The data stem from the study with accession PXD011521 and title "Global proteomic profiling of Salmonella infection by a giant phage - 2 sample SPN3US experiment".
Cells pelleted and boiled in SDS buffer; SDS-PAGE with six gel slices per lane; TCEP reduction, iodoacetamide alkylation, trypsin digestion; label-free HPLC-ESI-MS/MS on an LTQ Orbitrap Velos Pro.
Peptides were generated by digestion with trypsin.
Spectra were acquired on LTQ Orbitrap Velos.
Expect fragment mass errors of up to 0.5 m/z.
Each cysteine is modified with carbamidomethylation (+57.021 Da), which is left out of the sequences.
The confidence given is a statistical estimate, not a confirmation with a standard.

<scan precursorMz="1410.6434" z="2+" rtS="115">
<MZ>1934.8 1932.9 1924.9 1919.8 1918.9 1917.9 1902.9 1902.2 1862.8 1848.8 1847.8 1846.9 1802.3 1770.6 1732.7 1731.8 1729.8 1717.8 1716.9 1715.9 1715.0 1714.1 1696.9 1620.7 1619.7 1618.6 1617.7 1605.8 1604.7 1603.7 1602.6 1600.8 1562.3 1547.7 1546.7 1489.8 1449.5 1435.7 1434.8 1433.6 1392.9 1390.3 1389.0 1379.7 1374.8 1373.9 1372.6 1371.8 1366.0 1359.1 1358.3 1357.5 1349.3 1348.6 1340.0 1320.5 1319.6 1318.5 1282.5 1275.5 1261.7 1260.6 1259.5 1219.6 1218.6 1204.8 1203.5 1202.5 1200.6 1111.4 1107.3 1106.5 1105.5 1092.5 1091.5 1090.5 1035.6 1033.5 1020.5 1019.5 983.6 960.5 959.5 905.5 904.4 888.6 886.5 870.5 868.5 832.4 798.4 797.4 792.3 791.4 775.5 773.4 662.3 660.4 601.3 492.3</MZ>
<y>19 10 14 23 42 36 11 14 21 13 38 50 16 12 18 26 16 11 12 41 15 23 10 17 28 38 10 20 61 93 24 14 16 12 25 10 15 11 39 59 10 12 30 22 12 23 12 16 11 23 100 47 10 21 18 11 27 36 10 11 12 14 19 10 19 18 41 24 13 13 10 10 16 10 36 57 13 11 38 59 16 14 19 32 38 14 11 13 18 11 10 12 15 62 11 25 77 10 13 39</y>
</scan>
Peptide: GVCTLEDLAEQ[Deamidated]GIDDLADIEGLTDEK
Posterior probability: 85%
Runners-up: none close
Molecular formula: C117H190N28O50S
Error: -6.5 ppm
Share of listed intensity explained: 39%
Bond coverage: 13 of 25
Residues the ladder does not order: G1-L8, E10-Q11, G21-L22, T23-K26
What each peak is:
492.3	y4
662.3	y6
791.4	y7
792.3	y7 13C
870.5	b8-H2O
886.5	y8-H2O
904.4	y8
959.5	b9
960.5	b9 13C
1019.5	y9
1020.5	y9 13C
1090.5	y10
1091.5	y10 13C
1200.6	b11-NH3
1203.5	y11
1318.5	y12
1319.6	y12 13C
1433.6	y13
1434.8	y13 13C
1546.7	y14
1547.7	y14 13C
1603.7	y15
1604.7	y15 13C
1617.7	b15
1932.9	y18